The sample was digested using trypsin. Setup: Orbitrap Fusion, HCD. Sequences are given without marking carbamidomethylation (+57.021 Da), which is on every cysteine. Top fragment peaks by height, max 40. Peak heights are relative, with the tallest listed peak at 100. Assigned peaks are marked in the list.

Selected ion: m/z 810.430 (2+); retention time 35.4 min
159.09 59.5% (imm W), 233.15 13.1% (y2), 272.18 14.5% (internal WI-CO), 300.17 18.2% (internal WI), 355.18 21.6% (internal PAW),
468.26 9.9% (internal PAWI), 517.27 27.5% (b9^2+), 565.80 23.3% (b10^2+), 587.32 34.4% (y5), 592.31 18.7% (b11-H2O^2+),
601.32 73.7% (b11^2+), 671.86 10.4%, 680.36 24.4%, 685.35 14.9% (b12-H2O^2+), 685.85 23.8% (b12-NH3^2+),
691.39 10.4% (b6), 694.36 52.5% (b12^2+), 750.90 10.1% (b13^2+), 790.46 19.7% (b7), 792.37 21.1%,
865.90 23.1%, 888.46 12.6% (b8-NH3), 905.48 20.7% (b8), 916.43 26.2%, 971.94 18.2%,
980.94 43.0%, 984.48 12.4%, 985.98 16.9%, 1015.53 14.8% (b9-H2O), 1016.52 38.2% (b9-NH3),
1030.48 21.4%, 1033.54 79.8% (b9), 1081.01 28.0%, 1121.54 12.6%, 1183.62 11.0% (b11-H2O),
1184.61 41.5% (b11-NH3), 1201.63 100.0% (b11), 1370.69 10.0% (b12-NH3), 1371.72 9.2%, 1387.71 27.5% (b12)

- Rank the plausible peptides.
  QALQHLVDQPAWIT, 0.99

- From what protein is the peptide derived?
  Periplasmic oligopeptide-binding protein (oppA, A0A0D8FXN5), residues 373 to 386.

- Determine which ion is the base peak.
  m/z 1201.63: b11, the first 11 residues (QALQHLVDQPA), charge 1+.